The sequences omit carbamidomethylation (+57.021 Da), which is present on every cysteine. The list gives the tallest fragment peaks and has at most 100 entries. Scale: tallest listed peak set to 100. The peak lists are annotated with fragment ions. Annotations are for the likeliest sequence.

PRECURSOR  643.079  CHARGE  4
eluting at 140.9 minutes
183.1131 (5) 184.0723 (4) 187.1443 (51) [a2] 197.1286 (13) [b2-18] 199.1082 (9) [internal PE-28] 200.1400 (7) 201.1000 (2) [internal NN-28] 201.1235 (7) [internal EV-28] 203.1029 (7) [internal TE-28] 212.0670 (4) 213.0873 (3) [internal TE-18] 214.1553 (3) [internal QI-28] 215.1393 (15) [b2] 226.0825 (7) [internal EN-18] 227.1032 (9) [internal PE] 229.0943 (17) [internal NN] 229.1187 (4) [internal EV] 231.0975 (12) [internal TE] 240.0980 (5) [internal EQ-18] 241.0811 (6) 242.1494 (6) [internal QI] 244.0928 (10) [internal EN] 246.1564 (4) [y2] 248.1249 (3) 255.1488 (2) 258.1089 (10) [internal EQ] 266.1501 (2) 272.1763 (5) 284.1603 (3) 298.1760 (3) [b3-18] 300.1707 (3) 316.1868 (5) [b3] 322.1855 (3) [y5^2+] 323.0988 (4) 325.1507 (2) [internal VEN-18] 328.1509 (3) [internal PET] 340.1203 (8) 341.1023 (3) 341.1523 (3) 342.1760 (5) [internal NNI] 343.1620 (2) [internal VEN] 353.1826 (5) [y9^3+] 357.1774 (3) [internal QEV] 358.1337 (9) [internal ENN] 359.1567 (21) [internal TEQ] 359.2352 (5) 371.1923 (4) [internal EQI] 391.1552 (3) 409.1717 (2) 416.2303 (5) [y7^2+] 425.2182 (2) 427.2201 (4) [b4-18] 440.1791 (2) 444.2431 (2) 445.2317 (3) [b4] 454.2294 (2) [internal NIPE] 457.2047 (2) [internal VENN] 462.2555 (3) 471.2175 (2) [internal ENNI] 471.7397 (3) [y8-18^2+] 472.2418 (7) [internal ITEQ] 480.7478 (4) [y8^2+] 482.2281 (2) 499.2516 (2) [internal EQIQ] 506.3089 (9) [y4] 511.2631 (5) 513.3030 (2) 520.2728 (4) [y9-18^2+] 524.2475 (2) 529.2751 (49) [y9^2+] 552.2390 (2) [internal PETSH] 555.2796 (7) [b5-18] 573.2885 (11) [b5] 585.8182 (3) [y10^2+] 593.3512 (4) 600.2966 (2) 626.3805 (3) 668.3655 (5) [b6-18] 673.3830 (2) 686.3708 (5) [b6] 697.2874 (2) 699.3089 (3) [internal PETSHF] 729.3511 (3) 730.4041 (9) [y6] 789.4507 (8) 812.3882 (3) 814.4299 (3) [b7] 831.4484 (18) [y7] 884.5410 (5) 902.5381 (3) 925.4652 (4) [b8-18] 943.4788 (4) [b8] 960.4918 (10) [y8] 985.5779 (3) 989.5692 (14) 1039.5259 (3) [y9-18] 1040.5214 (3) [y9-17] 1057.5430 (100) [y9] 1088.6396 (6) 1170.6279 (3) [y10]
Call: TITEQIQEVENNIPETSHFLAR 99%
Chemical formula: C111H177N31O39 | Theoretical neutral mass: 2568.2820 Da | Share of listed intensity explained: 79% | Bond coverage: 15 of 21 | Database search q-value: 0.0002 | Protein's organism: Caenorhabditis elegans | Observed mass: 2568.287 Da | Order taken from the database: T1-I2, V9-N12, F19-L20, A21-R22

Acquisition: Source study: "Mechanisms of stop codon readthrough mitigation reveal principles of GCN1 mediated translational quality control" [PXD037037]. Organisms in this study: Caenorhabditis elegans and Homo sapiens. The study examines how metazoan cells clear proteins made by stop codon readthrough into the 3′UTR, involving the BAG6 chaperone complex and the ribosome collision sensor GCN1. Proteomics covers affinity pull-downs (GFP-Trap interactome and mRNA pull-down of a YFP reporter) from C. elegans and samples from human HEK293 cells. Enzyme: trypsin. The mass spectrometer used was Q Exactive HF, with HCD as the fragmentation method.